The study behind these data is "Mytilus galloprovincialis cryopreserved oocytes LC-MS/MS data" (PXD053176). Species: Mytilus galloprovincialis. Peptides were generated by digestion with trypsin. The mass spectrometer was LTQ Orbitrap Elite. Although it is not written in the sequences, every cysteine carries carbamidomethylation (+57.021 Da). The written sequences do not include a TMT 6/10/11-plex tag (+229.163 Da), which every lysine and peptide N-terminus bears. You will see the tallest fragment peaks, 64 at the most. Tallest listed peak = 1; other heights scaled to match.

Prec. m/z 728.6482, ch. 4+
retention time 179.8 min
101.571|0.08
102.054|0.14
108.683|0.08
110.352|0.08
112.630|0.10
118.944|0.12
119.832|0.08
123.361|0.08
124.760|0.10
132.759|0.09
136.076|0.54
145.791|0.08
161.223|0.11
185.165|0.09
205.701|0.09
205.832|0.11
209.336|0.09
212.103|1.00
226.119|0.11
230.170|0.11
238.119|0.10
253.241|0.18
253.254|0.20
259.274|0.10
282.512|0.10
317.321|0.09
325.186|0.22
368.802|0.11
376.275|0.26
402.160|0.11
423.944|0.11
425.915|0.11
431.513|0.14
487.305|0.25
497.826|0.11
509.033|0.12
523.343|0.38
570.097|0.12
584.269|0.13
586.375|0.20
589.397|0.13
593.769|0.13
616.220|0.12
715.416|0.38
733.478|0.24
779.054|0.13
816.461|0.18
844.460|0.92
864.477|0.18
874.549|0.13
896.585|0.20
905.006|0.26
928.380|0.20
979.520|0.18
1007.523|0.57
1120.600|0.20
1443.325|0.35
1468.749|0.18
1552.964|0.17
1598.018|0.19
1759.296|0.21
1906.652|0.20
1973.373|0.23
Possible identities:
* SGIVEEYLVEDGQTVTAGTPLFK, fairly high, 90%
Modified residues: only the fixed ones; Formula: C126[13C]8H213N27[15N]2O42; Error: +0.2 ppm; Share of listed intensity explained: 37%; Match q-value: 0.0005; Protein match: Dihydrolipoyllysine-residue succinyltransferase component of 2-oxoglutarate dehydrogenase complex, mitochondrial (MGAL_10B054022, A0A8B6D685); Protein positions: 133-155; Species: Mytilus galloprovincialis; Precursor neutral mass: 2910.564 Da
Ion assignments:
101.571|0.08 (unassigned)
102.054|0.14 (E immonium)
108.683|0.08 (unassigned)
110.352|0.08 (unassigned)
112.630|0.10 (unassigned)
118.944|0.12 (unassigned)
119.832|0.08 (unassigned)
123.361|0.08 (unassigned)
124.760|0.10 (unassigned)
132.759|0.09 (unassigned)
136.076|0.54 (Y immonium)
145.791|0.08 (unassigned)
161.223|0.11 (unassigned)
185.165|0.09 (unassigned)
205.701|0.09 (unassigned)
205.832|0.11 (unassigned)
209.336|0.09 (unassigned)
212.103|1.00 (unassigned)
226.119|0.11 (unassigned)
230.170|0.11 (tag ion)
238.119|0.10 (unassigned)
253.241|0.18 (unassigned)
253.254|0.20 (unassigned)
259.274|0.10 (unassigned)
282.512|0.10 (unassigned)
317.321|0.09 (unassigned)
325.186|0.22 (unassigned)
368.802|0.11 (unassigned)
376.275|0.26 (y(1))
402.160|0.11 (int(DGQT))
423.944|0.11 (unassigned)
425.915|0.11 (unassigned)
431.513|0.14 (unassigned)
487.305|0.25 (b(3))
497.826|0.11 (unassigned)
509.033|0.12 (unassigned)
523.343|0.38 (y(2))
570.097|0.12 (unassigned)
584.269|0.13 (unassigned)
586.375|0.20 (b(4))
589.397|0.13 (unassigned)
593.769|0.13 (unassigned)
616.220|0.12 (unassigned)
715.416|0.38 (b(5))
733.478|0.24 (y(4))
779.054|0.13 (unassigned)
816.461|0.18 (a(6))
844.460|0.92 (b(6))
864.477|0.18 (unassigned)
874.549|0.13 (unassigned)
896.585|0.20 (unassigned)
905.006|0.26 (unassigned)
928.380|0.20 (unassigned)
979.520|0.18 (unassigned)
1007.523|0.57 (b(7))
1120.600|0.20 (b(8))
1443.325|0.35 (unassigned)
1468.749|0.18 (unassigned)
1552.964|0.17 (unassigned)
1598.018|0.19 (unassigned)
1759.296|0.21 (unassigned)
1906.652|0.20 (unassigned)
1973.373|0.23 (unassigned)